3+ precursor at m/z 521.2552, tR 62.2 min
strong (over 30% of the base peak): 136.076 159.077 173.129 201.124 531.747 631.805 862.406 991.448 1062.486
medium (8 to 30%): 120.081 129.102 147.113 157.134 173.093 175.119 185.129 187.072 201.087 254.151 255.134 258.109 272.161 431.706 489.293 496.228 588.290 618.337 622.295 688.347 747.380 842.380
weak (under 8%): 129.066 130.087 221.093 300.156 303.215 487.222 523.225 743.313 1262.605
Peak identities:
157.134 int(AI-28)
159.077 a2
173.093 int(AE-28)
173.129 int(IS-28)
175.119 y1
185.129 int(AI)
187.072 b2
201.087 int(AE)
201.124 int(IS)
272.161 a3
300.156 b3
303.215 y2
431.706 y6^2
487.222 y7-18^2
489.293 y3
496.228 y7^2
531.747 y8^2
588.290 y9^2
618.337 y4
631.805 y10^2
688.347 y11^2
747.380 y5
862.406 y6
991.448 y7
1062.486 y8
1262.605 y10
Matches:
- N[+0.9840]AISIAEDEEWKR - 99%
Mods: deamidation on N1
Chemical formula: C67H104N18O25
Monoisotopic mass: 1560.7420 Da
Precursor error: +1.1 ppm
Explained intensity: 82%
Protein: Cytochrome P450 3A7 (CYP3A7, P24462)
Protein positions: 116-128
Organism: Homo sapiens

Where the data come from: The specimen is from Homo sapiens. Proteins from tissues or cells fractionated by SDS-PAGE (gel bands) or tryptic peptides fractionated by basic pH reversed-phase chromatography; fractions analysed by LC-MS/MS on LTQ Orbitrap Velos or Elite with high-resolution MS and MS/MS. Recorded for this sample: clinical group: histologically normal; time: fetal; material: liver; extract: basic reversed-phase peptide fractionation; method: basic reversed-phase fractionation, LTQ Orbitrap Elite; fraction: 11. Protein digestion was performed with trypsin. Fragmentation type: HCD.